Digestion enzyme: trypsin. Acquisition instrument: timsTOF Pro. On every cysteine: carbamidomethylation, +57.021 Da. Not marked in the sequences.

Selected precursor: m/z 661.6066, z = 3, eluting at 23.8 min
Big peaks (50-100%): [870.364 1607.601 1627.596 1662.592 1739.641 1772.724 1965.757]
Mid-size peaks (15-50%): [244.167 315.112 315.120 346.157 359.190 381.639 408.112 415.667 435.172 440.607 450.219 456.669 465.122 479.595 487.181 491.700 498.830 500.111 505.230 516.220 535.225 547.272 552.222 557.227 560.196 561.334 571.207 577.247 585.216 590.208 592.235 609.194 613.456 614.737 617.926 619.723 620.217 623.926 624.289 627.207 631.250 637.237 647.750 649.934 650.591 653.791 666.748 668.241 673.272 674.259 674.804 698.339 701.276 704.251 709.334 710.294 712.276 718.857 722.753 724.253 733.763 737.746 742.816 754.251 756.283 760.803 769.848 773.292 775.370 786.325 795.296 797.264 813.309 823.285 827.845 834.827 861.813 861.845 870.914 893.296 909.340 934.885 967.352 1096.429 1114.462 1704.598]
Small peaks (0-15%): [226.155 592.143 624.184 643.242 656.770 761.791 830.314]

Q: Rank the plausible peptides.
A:
1) NPDGDHHGPWCYTSDPK [near certain]

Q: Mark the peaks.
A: [(226.155, "y2-H2O"), (244.167, "y2"), (359.190, "y3"), (415.667, "b8²⁺"), (547.272, "y5"), (557.227, "b10²⁺"), (577.247, "y9²⁺"), (637.237, "b11²⁺"), (742.816, "y12²⁺"), (773.292, "b7"), (830.314, "b8"), (861.813, "b15-NH3²⁺"), (870.364, "y7"), (934.885, "y16²⁺"), (1096.429, "b10-NH3"), (1607.601, "b14-NH3"), (1739.641, "b15")]